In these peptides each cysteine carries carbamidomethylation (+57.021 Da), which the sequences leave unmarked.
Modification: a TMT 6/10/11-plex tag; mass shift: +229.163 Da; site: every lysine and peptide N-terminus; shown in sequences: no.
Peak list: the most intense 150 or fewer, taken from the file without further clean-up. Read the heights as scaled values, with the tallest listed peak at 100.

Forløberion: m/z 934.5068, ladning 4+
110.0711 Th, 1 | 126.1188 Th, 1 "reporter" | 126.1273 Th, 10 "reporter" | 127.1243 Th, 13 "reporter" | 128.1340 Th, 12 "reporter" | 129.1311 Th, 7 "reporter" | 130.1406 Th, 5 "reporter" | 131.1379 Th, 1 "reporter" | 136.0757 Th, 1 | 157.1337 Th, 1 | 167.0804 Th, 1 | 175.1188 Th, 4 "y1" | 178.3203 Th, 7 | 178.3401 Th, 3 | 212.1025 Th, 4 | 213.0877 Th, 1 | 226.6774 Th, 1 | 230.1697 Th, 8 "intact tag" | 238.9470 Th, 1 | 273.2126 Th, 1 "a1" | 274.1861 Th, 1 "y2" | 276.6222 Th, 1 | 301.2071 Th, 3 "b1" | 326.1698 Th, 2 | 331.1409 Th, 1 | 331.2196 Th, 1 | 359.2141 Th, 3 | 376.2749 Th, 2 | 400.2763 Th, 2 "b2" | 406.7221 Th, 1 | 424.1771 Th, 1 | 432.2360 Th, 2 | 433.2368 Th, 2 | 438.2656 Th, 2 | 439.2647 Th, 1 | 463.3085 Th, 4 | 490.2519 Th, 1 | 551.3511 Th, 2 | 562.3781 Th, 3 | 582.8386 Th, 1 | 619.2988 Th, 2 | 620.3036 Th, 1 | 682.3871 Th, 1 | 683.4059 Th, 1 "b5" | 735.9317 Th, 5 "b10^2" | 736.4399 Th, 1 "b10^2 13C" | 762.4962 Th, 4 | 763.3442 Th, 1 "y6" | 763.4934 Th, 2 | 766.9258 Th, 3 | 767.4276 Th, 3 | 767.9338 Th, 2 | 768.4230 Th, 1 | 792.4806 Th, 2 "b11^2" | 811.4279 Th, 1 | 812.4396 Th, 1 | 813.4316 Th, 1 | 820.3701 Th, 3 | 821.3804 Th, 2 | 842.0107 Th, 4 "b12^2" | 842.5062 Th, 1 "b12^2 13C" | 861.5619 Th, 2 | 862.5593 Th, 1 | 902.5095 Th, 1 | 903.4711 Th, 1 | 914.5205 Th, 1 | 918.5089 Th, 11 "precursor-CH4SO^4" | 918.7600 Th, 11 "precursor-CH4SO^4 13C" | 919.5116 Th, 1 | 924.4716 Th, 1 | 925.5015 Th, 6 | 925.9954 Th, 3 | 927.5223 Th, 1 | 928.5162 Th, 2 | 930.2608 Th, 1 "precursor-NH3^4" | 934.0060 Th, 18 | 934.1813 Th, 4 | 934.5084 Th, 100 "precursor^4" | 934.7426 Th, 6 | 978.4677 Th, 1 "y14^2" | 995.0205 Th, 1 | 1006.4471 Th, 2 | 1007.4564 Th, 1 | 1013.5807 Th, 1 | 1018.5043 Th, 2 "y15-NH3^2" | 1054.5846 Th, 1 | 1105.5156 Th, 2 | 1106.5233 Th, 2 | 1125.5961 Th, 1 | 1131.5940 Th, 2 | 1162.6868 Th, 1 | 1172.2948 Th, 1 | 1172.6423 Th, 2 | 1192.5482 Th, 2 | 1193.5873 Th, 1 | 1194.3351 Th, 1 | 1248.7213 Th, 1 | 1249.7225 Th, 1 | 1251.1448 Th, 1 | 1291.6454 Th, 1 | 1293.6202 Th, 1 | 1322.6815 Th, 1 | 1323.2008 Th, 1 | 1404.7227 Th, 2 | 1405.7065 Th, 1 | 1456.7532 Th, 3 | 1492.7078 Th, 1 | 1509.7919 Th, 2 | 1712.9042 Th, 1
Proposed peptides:
* AVGPEITKTDLVPAFQNLM(+15.99)KDCEAEVR, 85%
* something else, 15%
Mods: oxidation on M19
Chemical formula: C155[13C]12H275N38[15N]3O50S2
Theoretical neutral mass: 3733.9992 Da
Precursor error: -0.3 ppm
Intensity explained: 56%
Bond coverage: 10 of 26
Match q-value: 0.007
From protein: Serine/threonine-protein phosphatase 2A 65 kDa regulatory subunit A alpha isoform (PPP2R1A, P30153)
Location: 273-299
Taxon: Homo sapiens

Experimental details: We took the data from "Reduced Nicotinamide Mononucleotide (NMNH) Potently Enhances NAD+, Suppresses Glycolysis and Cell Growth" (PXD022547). Source organism: Homo sapiens. The digestion used trypsin. Acquisition: HCD on Orbitrap Fusion Lumos.